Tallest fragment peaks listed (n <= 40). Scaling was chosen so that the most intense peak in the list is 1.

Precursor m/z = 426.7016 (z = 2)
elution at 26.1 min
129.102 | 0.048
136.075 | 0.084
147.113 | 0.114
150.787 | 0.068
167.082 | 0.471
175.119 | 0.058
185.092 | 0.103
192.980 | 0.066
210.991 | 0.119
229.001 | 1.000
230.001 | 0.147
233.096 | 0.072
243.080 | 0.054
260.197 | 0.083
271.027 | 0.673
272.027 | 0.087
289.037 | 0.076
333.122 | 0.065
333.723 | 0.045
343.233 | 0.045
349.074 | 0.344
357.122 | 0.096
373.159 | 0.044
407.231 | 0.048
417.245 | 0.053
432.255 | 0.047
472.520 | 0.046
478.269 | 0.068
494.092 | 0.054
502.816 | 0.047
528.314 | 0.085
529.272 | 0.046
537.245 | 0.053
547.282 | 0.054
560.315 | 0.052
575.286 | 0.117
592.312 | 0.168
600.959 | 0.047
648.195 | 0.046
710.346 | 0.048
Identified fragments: 147.113 = y1 +K, 260.197 = y2 +I, 407.231 = y3 +M(ox), 478.269 = y4 +A, 592.312 = y5 +N, 129.102 = y1-18, 343.233 = y3-64, 528.314 = y5-64, 575.286 = y5-17, 243.080 = b2-18, 357.122 = b3-18, 233.096 = a2
First choice: EMNAM(ox)IK
Conf.: 99%
Formula: C34H61N9O12S2
Monoisotopic mass: 851.3881 Da
Precursor mass error: +0.6 ppm
Share of listed intensity explained: 20%
Bond coverage: 5 of 6
Residues whose order the peaks leave open: E1-M2

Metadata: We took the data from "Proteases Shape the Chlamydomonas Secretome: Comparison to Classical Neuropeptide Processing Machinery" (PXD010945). The sample material stems from Chlamydomonas reinhardtii. Recorded for this sample: material: soluble secretome of mating gametes; extract: SDS-PAGE gel slice, tryptic digest. The digesting enzyme was trypsin. Acquisition instrument: Orbitrap Fusion.